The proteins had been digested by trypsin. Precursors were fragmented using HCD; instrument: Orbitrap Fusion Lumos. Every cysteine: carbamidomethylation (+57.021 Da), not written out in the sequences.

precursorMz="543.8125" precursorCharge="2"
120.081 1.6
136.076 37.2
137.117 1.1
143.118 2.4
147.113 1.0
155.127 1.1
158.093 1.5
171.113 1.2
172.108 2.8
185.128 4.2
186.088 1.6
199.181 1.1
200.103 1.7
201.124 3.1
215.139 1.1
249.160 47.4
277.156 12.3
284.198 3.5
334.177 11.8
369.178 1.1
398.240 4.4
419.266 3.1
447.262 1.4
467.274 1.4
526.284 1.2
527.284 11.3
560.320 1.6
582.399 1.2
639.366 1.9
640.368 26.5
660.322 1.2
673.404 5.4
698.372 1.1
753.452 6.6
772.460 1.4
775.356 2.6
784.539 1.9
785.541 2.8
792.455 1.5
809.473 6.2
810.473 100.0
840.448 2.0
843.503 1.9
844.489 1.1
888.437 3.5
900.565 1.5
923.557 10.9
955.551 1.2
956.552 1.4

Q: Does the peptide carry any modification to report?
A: Yes, report a heavy SILAC label on R9.

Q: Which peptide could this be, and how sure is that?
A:
* YLGLLENVR[+10.0083] - 99%

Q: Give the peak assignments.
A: 136.076: immonium Y | 143.118: int. LG-CO | 171.113: int. LG | 185.128: y_1 | 249.160: a_2 | 277.156: b_2 | 284.198: y_2 | 334.177: b_3 | 398.240: y_3 | 419.266: a_4 | 447.262: b_4 | 527.284: y_4 | 640.368: y_5 | 753.452: y_6 | 810.473: y_7 | 923.557: y_8

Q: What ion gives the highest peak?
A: m/z 810.473 is identified as y_7, representing the last 7 residues (GLLENVR), charge 1+.

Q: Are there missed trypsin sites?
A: Missed cleavages: none.

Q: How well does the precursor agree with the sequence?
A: Calc. m/z 543.8127, error -0.4 ppm.